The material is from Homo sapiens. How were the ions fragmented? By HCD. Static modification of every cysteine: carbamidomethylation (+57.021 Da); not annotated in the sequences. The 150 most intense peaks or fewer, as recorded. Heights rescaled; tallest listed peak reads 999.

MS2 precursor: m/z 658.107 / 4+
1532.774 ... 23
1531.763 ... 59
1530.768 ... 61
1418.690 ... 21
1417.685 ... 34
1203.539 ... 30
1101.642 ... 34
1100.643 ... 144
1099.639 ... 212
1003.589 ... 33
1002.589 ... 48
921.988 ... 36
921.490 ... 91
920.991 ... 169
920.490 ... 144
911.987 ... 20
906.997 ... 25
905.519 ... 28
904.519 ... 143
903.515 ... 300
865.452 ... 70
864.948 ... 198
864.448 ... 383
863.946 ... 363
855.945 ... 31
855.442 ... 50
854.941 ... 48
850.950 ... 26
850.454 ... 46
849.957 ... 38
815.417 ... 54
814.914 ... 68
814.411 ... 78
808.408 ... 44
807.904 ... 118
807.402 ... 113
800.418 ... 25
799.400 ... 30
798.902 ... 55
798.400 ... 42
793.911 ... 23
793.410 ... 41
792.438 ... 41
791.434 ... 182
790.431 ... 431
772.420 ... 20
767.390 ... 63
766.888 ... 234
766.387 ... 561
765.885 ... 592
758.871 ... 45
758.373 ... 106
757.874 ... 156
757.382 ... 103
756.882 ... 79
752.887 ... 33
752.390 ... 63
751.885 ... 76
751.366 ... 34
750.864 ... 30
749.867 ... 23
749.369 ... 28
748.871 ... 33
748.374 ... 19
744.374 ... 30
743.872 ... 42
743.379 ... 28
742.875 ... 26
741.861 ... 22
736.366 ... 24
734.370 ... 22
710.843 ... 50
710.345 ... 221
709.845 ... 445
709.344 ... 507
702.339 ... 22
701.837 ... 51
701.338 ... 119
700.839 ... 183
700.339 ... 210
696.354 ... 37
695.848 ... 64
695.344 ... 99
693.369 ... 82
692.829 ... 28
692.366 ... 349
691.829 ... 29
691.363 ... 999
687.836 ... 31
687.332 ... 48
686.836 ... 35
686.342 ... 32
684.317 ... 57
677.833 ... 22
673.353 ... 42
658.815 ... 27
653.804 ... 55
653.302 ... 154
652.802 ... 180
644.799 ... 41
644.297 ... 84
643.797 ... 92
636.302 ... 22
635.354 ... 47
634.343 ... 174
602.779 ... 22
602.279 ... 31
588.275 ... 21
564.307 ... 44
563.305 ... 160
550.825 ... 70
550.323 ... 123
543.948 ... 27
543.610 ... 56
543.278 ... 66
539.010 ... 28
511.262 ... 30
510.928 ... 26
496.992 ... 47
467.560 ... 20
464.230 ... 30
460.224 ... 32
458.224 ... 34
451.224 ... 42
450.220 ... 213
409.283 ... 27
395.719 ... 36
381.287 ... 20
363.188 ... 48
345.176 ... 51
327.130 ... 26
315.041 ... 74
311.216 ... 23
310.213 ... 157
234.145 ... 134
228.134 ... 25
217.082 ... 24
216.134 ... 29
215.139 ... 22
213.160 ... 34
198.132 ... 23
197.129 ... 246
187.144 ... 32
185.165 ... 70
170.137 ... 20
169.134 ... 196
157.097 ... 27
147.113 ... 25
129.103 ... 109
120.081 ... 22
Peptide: KAMESHKDEFTIIPVLVGALSESK 0.99
Modified residues: none; Matched intensity: 83%; From protein: Protein MEMO1 (MEMO1, Q9Y316); Protein positions: 142-165; Measured neutral mass: 2628.399 Da; Order not shown by the fragments: K1-E4, S5-H6, K7-F10
What each peak is:
m/z 147.113: y(1)
m/z 234.145: y(2)
m/z 363.188: y(3)
m/z 450.220: y(4)
m/z 563.305: y(5)
m/z 634.343: y(6)
m/z 691.363: y(7)
m/z 790.431: y(8)
m/z 395.719: y(8) 2+
m/z 903.515: y(9)
m/z 1002.589: y(10)
m/z 1099.639: y(11)
m/z 550.323: y(11) 2+
m/z 460.224: b(4)
m/z 684.317: b(6)
m/z 1203.539: b(10)
m/z 602.279: b(10) 2+
m/z 652.802: b(11) 2+
m/z 1417.685: b(12)
m/z 709.344: b(12) 2+
m/z 1530.768: b(13)
m/z 765.885: b(13) 2+
m/z 510.928: b(13) 3+
m/z 814.411: b(14) 2+
m/z 543.278: b(14) 3+
m/z 863.946: b(15) 2+
m/z 920.490: b(16) 2+
m/z 129.103: y(1)-H2O
m/z 216.134: y(2)-H2O
m/z 345.176: y(3)-H2O
m/z 673.353: y(7)-H2O
m/z 772.420: y(8)-H2O
m/z 643.797: b(11)-H2O 2+
m/z 700.339: b(12)-H2O 2+
m/z 756.882: b(13)-H2O 2+
m/z 854.941: b(15)-H2O 2+
m/z 157.097: int VG
m/z 169.134: int PV-CO
m/z 185.165: int VL-CO
m/z 187.144: int TI-CO
m/z 197.129: int PV
m/z 213.160: int VL
m/z 215.139: int TI
m/z 217.082: int ES
m/z 228.134: int VGA
m/z 310.213: int IPV
m/z 409.283: int PVLV
m/z 120.081: immonium F
m/z 170.137: int PV-CO M+1
m/z 198.132: int PV M+1
m/z 311.216: int IPV M+1
m/z 451.224: y(4) M+1
m/z 511.262: b(13) 3+ M+1
m/z 543.610: b(14) 3+ M+1
m/z 543.948: b(14) 3+ M+2
m/z 550.825: y(11) 2+ M+1
m/z 564.307: y(5) M+1
m/z 602.779: b(10) 2+ M+1
m/z 644.297: b(11)-H2O 2+ M+1
m/z 644.799: b(11)-H2O 2+ M+2
m/z 653.302: b(11) 2+ M+1
m/z 653.804: b(11) 2+ M+2
m/z 692.366: y(7) M+1
m/z 693.369: y(7) M+2
m/z 700.839: b(12)-H2O 2+ M+1
m/z 701.338: b(12)-H2O 2+ M+2
m/z 701.837: b(12)-H2O 2+ M+3
m/z 709.845: b(12) 2+ M+1
m/z 710.345: b(12) 2+ M+2
m/z 710.843: b(12) 2+ M+3
m/z 757.382: b(13)-H2O 2+ M+1
m/z 766.387: b(13) 2+ M+1
m/z 766.888: b(13) 2+ M+2
m/z 767.390: b(13) 2+ M+3
m/z 791.434: y(8) M+1
m/z 792.438: y(8) M+2
m/z 814.914: b(14) 2+ M+1
m/z 815.417: b(14) 2+ M+2
m/z 855.442: b(15)-H2O 2+ M+1
m/z 855.945: b(15)-H2O 2+ M+2
m/z 864.448: b(15) 2+ M+1
m/z 864.948: b(15) 2+ M+2
m/z 865.452: b(15) 2+ M+3
m/z 904.519: y(9) M+1
m/z 905.519: y(9) M+2
m/z 920.991: b(16) 2+ M+1
m/z 921.490: b(16) 2+ M+2
m/z 921.988: b(16) 2+ M+3
m/z 1003.589: y(10) M+1
m/z 1100.643: y(11) M+1
m/z 1101.642: y(11) M+2
m/z 1418.690: b(12) M+1
m/z 1531.763: b(13) M+1
m/z 1532.774: b(13) M+2